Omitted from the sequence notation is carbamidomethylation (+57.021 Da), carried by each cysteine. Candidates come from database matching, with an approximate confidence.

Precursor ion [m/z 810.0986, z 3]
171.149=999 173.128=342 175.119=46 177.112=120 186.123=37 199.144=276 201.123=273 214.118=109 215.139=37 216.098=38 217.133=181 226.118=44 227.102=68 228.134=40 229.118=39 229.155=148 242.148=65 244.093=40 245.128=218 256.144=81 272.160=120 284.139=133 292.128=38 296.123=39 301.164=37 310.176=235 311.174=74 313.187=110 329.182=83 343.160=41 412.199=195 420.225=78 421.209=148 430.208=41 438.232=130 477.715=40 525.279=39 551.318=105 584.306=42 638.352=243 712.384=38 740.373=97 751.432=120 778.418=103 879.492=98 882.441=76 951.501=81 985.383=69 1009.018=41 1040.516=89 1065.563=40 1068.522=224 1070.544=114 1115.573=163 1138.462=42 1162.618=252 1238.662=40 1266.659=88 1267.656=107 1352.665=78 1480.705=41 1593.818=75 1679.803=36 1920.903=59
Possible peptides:
1) VVGGVDVRPNSWPWQISLQYK - 99%
Backbone bonds with an ion: 12 of 20 | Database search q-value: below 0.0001 | Neutral mass: 2427.274 Da
Peak identities: 310.176 (y2+); 438.232 (y3+); 551.318 (y4+); 638.352 (y5+); 751.432 (y6+); 1065.563 (y8+); 1162.618 (y9+); 951.501 (y15++); 1009.018 (y16++); 1115.573 (y19++); 199.144 (b2+); 313.187 (b4+); 879.492 (b9+); 1266.659 (b12+); 420.225 (y3-H2O+); 421.209 (y3-NH3+); 171.149 (a2+); 1238.662 (a12+); 173.128 (int(IS-CO)); 201.123 (int(IS)); 214.118 (int(VGG)); 242.148 (int(QI)); 256.144 (int(WP-CO)); 284.139 (int(WP)); 292.128 (int(QY)); 329.182 (int(QIS)); 412.199 (int(PWQ)); 525.279 (int(PWQI)); 1267.656 (b12+ isotope)

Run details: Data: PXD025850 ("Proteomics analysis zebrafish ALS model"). Organism(s): Danio rerio. Proteomics of 6 day old zebrafish larvae comparing a stable C9orf72 knockdown line (C9-miR, synthetic miRNA) with wild-type siblings. The study asks how reduced C9orf72 function alters the larval proteome in an ALS/FTD model. Conditions of this sample: material: whole larvae; time: 6 days post fertilization. Protease used: trypsin. MS used: Q Exactive.